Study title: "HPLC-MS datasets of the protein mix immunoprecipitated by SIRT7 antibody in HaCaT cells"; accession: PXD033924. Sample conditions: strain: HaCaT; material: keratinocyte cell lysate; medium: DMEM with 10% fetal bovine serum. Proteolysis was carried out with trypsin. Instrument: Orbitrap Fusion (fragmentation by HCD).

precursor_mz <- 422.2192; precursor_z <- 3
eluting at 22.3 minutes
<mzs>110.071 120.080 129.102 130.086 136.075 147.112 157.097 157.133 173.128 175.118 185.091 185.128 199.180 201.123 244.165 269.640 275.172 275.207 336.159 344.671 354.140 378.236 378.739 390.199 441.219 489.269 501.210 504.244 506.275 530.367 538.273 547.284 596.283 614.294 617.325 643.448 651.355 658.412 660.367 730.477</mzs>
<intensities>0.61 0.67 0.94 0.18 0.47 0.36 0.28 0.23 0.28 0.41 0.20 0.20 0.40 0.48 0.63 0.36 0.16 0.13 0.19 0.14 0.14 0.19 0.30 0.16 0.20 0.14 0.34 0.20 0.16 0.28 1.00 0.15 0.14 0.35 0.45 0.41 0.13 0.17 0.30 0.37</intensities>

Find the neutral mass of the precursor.
In daltons, 1263.636, from (m/z − 1.00728) × 3.

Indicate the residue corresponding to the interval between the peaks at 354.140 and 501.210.
A difference of 147.070 is observed; it matches phenylalanine (F), residue mass 147.068.

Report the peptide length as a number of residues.
Its length is 10 residues.

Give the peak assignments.
y(1)+ +R 175.12; y(3)+ +HE 441.22; y(4)+ +P 538.27; y(4)++ 269.64; y(5)+ +L 651.36; b(3)+ +HTD 354.14; b(4)+ +F 501.21; b(5)+ +L 614.29; b(5)-H2O+ 596.28; DFLL internal 489.27; imm(H) 110.07; imm(F) 120.08

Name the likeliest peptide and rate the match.
1) HTDFLLPHER [firm, 99%]

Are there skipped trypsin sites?
The peptide contains none.

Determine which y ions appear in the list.
y1, y3, y4 and y5.

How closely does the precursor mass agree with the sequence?
theoretical_mz=422.2193; error=-0.2 ppm.

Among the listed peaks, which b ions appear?
b3, b4 and b5.